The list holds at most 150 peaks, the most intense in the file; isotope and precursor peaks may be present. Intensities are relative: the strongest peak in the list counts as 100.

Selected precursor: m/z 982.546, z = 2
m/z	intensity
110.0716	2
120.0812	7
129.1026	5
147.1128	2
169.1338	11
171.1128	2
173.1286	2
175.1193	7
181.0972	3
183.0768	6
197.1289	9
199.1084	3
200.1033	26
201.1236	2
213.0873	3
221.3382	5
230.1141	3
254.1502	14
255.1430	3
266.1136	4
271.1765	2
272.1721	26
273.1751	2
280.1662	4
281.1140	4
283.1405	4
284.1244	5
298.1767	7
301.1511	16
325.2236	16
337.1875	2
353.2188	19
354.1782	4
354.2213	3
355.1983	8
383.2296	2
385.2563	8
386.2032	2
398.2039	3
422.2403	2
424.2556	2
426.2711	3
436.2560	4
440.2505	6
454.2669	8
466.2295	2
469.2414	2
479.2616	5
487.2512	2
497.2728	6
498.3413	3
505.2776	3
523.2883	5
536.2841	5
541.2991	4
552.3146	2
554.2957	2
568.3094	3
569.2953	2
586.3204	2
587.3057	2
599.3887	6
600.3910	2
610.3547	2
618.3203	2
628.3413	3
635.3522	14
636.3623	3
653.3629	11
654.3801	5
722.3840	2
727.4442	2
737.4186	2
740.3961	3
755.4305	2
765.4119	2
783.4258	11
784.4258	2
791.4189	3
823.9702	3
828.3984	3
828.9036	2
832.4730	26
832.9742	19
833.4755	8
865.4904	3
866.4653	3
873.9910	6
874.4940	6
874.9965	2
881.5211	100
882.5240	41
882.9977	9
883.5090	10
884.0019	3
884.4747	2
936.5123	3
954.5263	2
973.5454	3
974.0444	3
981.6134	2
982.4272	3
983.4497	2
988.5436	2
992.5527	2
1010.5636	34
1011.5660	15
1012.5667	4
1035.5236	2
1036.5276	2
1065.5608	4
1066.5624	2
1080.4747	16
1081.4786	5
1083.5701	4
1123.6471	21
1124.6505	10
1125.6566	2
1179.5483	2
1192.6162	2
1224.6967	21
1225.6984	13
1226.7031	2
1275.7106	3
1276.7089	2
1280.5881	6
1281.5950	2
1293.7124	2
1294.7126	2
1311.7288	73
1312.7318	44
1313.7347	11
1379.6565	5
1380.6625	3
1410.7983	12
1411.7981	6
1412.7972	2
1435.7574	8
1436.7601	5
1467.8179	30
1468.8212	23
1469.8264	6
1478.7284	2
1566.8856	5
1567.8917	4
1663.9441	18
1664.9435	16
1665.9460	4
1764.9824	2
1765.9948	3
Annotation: 175.1193 y1, 272.1721 y2, 385.2563 y3, 498.3413 y4, 599.3887 y5, 727.4442 y6, 881.5211 y8, 1010.5636 y9, 1123.6471 y10, 1224.6967 y11, 1311.7288 y12, 1410.7983 y13, 1467.8179 y14, 1566.8856 y15, 1663.9441 y16, 832.4730 y16++, 1764.9824 y17, 882.9977 y17++, 200.1033 b2, 301.1511 b3, 398.2039 b4, 497.2728 b5, 554.2957 b6, 653.3629 b7, 740.3961 b8, 954.5263 b10, 1083.5701 b11, 255.1430 y2-NH3, 992.5527 y9-H2O, 1293.7124 y12-H2O, 873.9910 y17-H2O++, 183.0768 b2-NH3, 283.1405 b3-H2O, 284.1244 b3-NH3, 479.2616 b5-H2O, 536.2841 b6-H2O, 635.3522 b7-H2O, 722.3840 b8-H2O, 936.5123 b10-H2O, 1065.5608 b11-H2O, 973.5454 parent-H2O++, 169.1338 internal PV-CO, 171.1128 internal TP-CO, 181.0972 internal TP-H2O, 197.1289 internal PV, 199.1084 internal TP, 230.1141 internal QT, 254.1502 internal PVG, 280.1662 internal TPV-H2O, 298.1767 internal TPV, 353.2188 internal PVGV, 355.1983 internal TPVG, 440.2505 internal PVGVS, 541.2991 internal PVGVST, 610.3547 internal PGQTLL, 273.1751 y2 isotope, 354.2213 internal PVGV isotope, 600.3910 y5 isotope, 832.9742 y16++ isotope, 833.4755 y16++ 2nd isotope, 874.4940 y17-H2O++ isotope, 874.9965 y17-H2O++ 2nd isotope, 882.5240 y8 isotope, 974.0444 parent-H2O++ isotope, 1011.5660 y9 isotope, 1012.5667 y9 2nd isotope, 1066.5624 b11-H2O isotope, 1124.6505 y10 isotope, 1125.6566 y10 2nd isotope, 1225.6984 y11 isotope, 1226.7031 y11 2nd isotope, 1294.7126 y12-H2O isotope, 1312.7318 y12 isotope, 1313.7347 y12 2nd isotope, 1411.7981 y13 isotope, 1412.7972 y13 2nd isotope, 1468.8212 y14 isotope, 1469.8264 y14 2nd isotope, 1567.8917 y15 isotope, 1664.9435 y16 isotope, 1665.9460 y16 2nd isotope, 1765.9948 y17 isotope
Ranked matches: {"AQTPVGVSTLEPGQTLLPR": 0.99}
Modified residues: none
Elemental formula: C86H146N24O28
Monoisotopic mass: 1963.0738 Da
Bonds covered: 16 of 18
Protein: FERM, ARHGEF and pleckstrin domain-containing protein 2 (FARP2, O94887)
Location: 20-38
Neutral mass: 1963.077 Da
Order not fixed by the main ion series: A1-Q2, P12-G13

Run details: Sample source (organism): Homo sapiens. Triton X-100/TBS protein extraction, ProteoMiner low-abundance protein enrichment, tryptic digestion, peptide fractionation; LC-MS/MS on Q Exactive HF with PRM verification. Experimental condition: material: bladder tissue; method: LC-MS/MS, Q Exactive HF. The experiment used HCD for fragmentation.